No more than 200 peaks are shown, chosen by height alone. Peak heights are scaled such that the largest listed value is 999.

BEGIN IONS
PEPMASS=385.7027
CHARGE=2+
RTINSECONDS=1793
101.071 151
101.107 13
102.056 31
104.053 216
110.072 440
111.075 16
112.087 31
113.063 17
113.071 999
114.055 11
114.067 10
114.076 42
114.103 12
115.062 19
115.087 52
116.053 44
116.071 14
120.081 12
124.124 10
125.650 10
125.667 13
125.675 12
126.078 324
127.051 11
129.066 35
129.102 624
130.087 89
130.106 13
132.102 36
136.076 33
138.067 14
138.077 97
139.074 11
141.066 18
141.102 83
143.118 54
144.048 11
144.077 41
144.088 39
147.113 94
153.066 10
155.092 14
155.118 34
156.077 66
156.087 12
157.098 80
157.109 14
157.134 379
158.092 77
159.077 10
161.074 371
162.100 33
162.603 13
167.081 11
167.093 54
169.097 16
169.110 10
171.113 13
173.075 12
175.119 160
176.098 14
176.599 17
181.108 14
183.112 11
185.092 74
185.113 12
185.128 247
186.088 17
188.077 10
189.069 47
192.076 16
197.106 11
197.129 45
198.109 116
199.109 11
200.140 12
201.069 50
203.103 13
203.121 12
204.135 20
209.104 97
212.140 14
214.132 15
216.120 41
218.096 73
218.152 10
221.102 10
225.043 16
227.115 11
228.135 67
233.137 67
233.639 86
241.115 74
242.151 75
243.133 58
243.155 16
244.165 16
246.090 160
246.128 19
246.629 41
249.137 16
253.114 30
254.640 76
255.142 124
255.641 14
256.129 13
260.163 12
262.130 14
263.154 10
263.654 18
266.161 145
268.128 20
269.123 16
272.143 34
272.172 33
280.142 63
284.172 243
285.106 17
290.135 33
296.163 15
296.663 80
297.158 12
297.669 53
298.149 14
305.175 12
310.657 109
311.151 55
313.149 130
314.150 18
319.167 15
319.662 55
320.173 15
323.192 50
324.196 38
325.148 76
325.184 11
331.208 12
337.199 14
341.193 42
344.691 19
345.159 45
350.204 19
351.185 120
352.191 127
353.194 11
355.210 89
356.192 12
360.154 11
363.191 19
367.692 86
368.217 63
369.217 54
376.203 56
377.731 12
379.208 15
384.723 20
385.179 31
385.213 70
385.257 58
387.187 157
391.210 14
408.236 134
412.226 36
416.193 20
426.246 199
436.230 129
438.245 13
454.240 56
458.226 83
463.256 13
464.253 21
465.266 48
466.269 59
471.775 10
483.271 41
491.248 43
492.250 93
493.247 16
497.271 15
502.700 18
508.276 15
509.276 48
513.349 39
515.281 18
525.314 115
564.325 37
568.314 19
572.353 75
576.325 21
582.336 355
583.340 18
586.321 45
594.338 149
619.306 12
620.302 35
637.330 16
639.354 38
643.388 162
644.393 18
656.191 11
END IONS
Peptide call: (+57.02)-MGVAAHK
ID confidence: probable, 85%
Competing matches: other - unlikely, 15%
Elemental formula: C32H55N11O9S | Theoretical neutral mass: 769.3905 Da | Precursor error: +0.5 ppm | Bonds covered: 6 of 6 | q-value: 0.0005 | From protein: Protein S100-A8 (S100A8, P05109) | Location: 78-84 | Neutral mass: 769.391 Da | Stretches of unproven order: none
Explained peaks: y1-18 at 129.102, H immonium at 110.072, a1 at 161.074, y6 at 582.336, y2 at 284.172, M immonium at 104.053, y4 at 426.246, b2 at 246.090, y2-18 at 266.161, y4-18 at 408.236, y5 at 525.314, y1 at 147.113, y3 at 355.210, y1-17 at 130.087, internal VAA at 242.151, a2 at 218.096, internal GVA at 228.135, internal AAH at 280.142, b1 at 189.069, b3 at 345.159, b4 at 416.193, y6 iso1 at 583.340, H immonium iso1 at 111.075, internal VAA iso1 at 243.155, internal VAAH at 379.208, y3-18 at 337.199, K immonium at 101.107, y1-18 iso1 at 130.106

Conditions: The study's record names Mycobacterium tuberculosis and Homo sapiens. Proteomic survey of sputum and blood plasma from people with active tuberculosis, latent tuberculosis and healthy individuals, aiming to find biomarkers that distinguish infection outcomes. Conditions of this sample: extract: FASP tryptic digest. Enzyme used for proteolysis: trypsin. Mass spectrometer: Q Exactive. Fragmentation method: HCD.